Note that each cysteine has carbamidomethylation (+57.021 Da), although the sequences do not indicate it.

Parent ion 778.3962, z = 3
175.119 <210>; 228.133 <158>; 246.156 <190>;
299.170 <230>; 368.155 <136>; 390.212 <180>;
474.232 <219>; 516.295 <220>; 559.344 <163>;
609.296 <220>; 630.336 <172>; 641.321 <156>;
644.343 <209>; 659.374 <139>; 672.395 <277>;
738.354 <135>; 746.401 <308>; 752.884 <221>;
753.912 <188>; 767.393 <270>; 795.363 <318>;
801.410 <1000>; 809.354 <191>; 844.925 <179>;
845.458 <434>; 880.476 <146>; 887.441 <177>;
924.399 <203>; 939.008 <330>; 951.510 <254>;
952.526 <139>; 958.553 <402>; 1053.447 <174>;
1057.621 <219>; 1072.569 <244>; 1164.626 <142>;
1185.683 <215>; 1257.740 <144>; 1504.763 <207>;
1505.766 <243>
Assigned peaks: 516.295: y4, 630.336: y5, 767.393: y6, 880.476: y7, 951.510: y8, 1164.626: y10, 1504.763: y13, 752.884: y13 2+, 801.410: y14 2+, 844.925: y15 2+, 1505.766: y13 13C
Proposed peptide: GFGGVQVSPPNENVAIHNPFRP [good]
Modifications: none
Formula: C105H157N31O30
Calculated monoisotopic mass: 2332.1713 Da
Explained intensity: 33%
Bonds covered: 9 of 21
Observed mass: 2332.167 Da
Cleavage: one end was not made by the enzyme
Order taken from the database: G1-V7, P10-E12, N13-V14, P19-P22

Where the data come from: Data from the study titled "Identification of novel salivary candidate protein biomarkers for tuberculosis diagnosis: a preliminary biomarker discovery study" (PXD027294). Biological source: Homo sapiens. The sample: material: saliva. The proteins underwent trypsin digestion. Run on Q Exactive, fragmented with HCD.